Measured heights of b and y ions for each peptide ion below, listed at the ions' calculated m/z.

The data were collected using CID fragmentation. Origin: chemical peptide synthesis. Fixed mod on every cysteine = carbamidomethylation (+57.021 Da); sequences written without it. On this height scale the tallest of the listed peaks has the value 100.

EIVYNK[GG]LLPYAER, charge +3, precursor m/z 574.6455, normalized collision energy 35
243.13, 1 b(2)
318.16, 48 y(5)++
342.20, 1 b(3)
375.20, 13 y(3)
487.77, 4 b(7)++
505.27, 1 b(4)
538.26, 7 y(4)
544.31, 25 b(8)++
552.31, 2 y(8)++
609.34, 2 y(9)++
619.31, 2 b(5)
635.31, 100 y(5)
690.87, 6 y(10)++
740.40, 13 y(11)++
748.40, 8 y(6)
861.45, 1 b(6)
974.53, 3 b(7)
1087.61, 4 b(8)

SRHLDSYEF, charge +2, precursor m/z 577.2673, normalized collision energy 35
244.14, 2 b(2)
295.13, 2 y(2)
348.67, 2 b(6)++
381.20, 2 b(3)
430.21, 8 b(7)++
494.73, 100 b(8)++
545.22, 2 y(4)
609.31, 9 b(5)
696.34, 5 b(6)
859.41, 14 b(7)
910.39, 2 y(7)
988.45, 7 b(8)

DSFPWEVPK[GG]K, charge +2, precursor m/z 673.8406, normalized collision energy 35
350.13, 1 b(3)
357.71, 1 y(5)++
389.25, 2 y(2)
447.19, 2 b(4)
450.75, 1 y(6)++
486.30, 45 y(3)
499.28, 100 y(7)++
572.81, 33 y(8)++
585.37, 15 y(4)
616.33, 10 y(9)++
633.27, 3 b(5)
714.41, 10 y(5)
762.31, 6 b(6)
861.38, 15 b(7)
900.49, 5 y(6)
997.55, 31 y(7)
1200.57, 4 b(9)

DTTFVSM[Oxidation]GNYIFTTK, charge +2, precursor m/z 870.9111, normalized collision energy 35
349.21, 11 y(3)
465.20, 6 b(4)
496.28, 29 y(4)
564.27, 21 b(5)
589.28, 4 y(10)++
609.36, 51 y(5)
638.82, 3 y(11)++
651.30, 5 b(6)
712.35, 19 y(12)++
762.87, 23 y(13)++
772.42, 8 y(6)
798.33, 10 b(7)
813.40, 4 y(14)++
855.36, 4 b(8)
886.47, 5 y(7)
943.49, 33 y(8)
969.40, 4 b(9)
1090.52, 16 y(9)
1132.46, 9 b(10)
1177.56, 100 y(10)
1245.55, 18 b(11)
1276.62, 28 y(11)
1392.61, 11 b(12)
1423.69, 3 y(12)
1493.66, 5 b(13)
1594.71, 3 b(14)

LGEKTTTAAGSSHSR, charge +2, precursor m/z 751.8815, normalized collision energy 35
262.15, 2 y(2)
300.16, 5 b(3)
399.21, 3 y(3)
401.72, 2 b(8)++
428.25, 12 b(4)
486.24, 4 y(4)
529.30, 28 b(5)
538.26, 9 y(11)++
573.27, 4 y(5)
602.31, 13 y(12)++
630.30, 49 y(6)
666.83, 7 y(13)++
695.34, 21 y(14)++
701.33, 66 y(7)
731.39, 11 b(7)
772.37, 50 y(8)
802.43, 12 b(8)
873.42, 66 y(9)
930.49, 8 b(10)
974.47, 100 y(10)
1017.52, 5 b(11)
1075.51, 91 y(11)
1104.55, 3 b(12)
1328.64, 4 b(14)

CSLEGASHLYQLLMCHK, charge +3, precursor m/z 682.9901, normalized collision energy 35
248.07, 6 b(2)
284.17, 3 y(2)
288.13, 1 y(4)++
344.67, 5 y(5)++
361.15, 12 b(3)
401.21, 3 y(6)++
421.68, 2 b(8)++
444.20, 7 y(3)
465.24, 2 y(7)++
478.22, 3 b(9)++
490.20, 9 b(4)
547.22, 5 b(5)
559.75, 6 b(10)++
575.24, 21 y(4)
603.31, 6 y(9)++
618.26, 14 b(6)
623.78, 18 b(11)++
671.84, 29 y(10)++
688.33, 6 y(5)
705.29, 3 b(7)
715.36, 14 y(11)++
736.86, 5 b(13)++
750.88, 6 y(12)++
779.39, 100 y(13)++
801.41, 11 y(6)
802.38, 11 b(14)++
842.35, 4 b(8)
843.91, 74 y(14)++
882.40, 5 b(15)++
900.45, 90 y(15)++
929.47, 8 y(7)
943.97, 18 y(16)++
950.93, 4 b(16)++
955.43, 4 b(9)
1092.53, 6 y(8)
1118.49, 2 b(10)
1342.68, 1 y(10)

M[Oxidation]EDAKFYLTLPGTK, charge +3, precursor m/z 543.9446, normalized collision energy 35
201.62, 4 y(4)++
258.16, 2 y(5)++
277.09, 11 b(2)
305.18, 2 y(3)
308.69, 4 y(6)++
365.23, 11 y(7)++
369.66, 6 b(6)++
392.11, 7 b(3)
402.23, 70 y(4)
446.76, 9 y(8)++
451.19, 24 b(7)++
463.15, 9 b(4)
507.73, 56 b(8)++
515.32, 46 y(5)
520.29, 9 y(9)++
558.26, 17 b(9)++
584.34, 7 y(10)++
591.24, 11 b(5)
614.80, 9 b(10)++
616.37, 100 y(6)
619.86, 17 y(11)++
663.33, 4 b(11)++
677.37, 72 y(12)++
691.84, 2 b(12)++
729.45, 48 y(7)
738.31, 11 b(6)
741.90, 19 y(13)++
892.51, 7 y(8)
901.38, 20 b(7)
1014.46, 6 b(8)
1039.58, 2 y(9)
1115.51, 4 b(9)

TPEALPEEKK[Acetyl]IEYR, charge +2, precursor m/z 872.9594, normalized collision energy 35
328.15, 3 b(3)
338.18, 7 y(2)
399.19, 8 b(4)
467.22, 3 y(3)
512.27, 7 b(5)
580.31, 3 y(4)
617.33, 8 y(9)++
673.87, 5 y(10)++
709.39, 12 y(11)++
750.41, 6 y(5)
773.91, 11 y(12)++
785.90, 1 b(13)++
822.44, 7 y(13)++
878.51, 4 y(6)
1007.55, 6 y(7)
1136.59, 2 y(8)
1233.65, 100 y(9)
1278.69, 2 b(11)
1346.73, 9 y(10)
1407.74, 7 b(12)
1417.77, 3 y(11)
1546.81, 1 y(12)
1570.80, 1 b(13)

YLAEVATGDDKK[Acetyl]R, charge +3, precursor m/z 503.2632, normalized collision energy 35
277.15, 9 b(2)
348.19, 1 b(3)
466.74, 4 y(8)++
516.28, 4 y(9)++
580.80, 8 y(10)++
616.32, 100 y(11)++
672.86, 6 y(12)++

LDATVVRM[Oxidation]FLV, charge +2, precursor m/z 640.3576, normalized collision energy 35
229.12, 1 b(2)
231.17, 3 y(2)
300.16, 1 b(3)
401.20, 1 b(4)
451.74, 1 b(8)++
500.27, 5 b(5)
525.27, 37 y(4)
526.30, 4 y(9)++
581.82, 100 b(10)++
599.34, 4 b(6)
681.38, 12 y(5)
755.44, 4 b(7)
780.44, 19 y(6)
879.51, 6 y(7)
902.48, 3 b(8)
980.56, 3 y(8)
1049.54, 21 b(9)
1051.60, 3 y(9)
1162.63, 3 b(10)

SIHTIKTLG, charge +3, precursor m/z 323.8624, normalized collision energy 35
201.12, 12 b(2)
276.66, 4 b(5)++
290.17, 71 y(3)
316.70, 25 y(6)++
338.18, 8 b(3)
385.23, 100 y(7)++
391.23, 4 b(7)++
418.27, 25 y(4)
439.23, 38 b(4)
441.77, 42 y(8)++
447.77, 75 b(8)++
552.31, 4 b(5)

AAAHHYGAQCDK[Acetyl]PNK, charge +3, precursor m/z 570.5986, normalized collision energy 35
214.12, 2 b(3)
261.16, 4 y(2)
264.66, 1 y(4)++
322.17, 3 y(5)++
326.15, 8 b(6)++
351.18, 5 b(4)
354.66, 19 b(7)++
358.21, 47 y(3)
390.18, 27 b(8)++
402.19, 19 y(6)++
454.21, 100 b(9)++
466.22, 21 y(7)++
488.24, 39 b(5)
501.74, 9 y(8)++
528.31, 50 y(4)
530.25, 11 y(9)++
534.23, 60 b(10)++
591.74, 52 b(11)++
611.78, 25 y(10)++
643.34, 47 y(5)
651.30, 16 b(6)
676.79, 70 b(12)++
680.31, 27 y(11)++
708.32, 17 b(7)
725.32, 10 b(13)++
748.84, 44 y(12)++
779.36, 35 b(8)
782.34, 62 b(14)++
784.36, 100 y(13)++
803.37, 95 y(6)
819.88, 11 y(14)++
907.42, 17 b(9)
931.43, 16 y(7)
1002.47, 6 y(8)
1059.49, 6 y(9)
1067.45, 1 b(10)
1182.47, 3 b(11)
1222.55, 2 y(10)
1352.58, 1 b(12)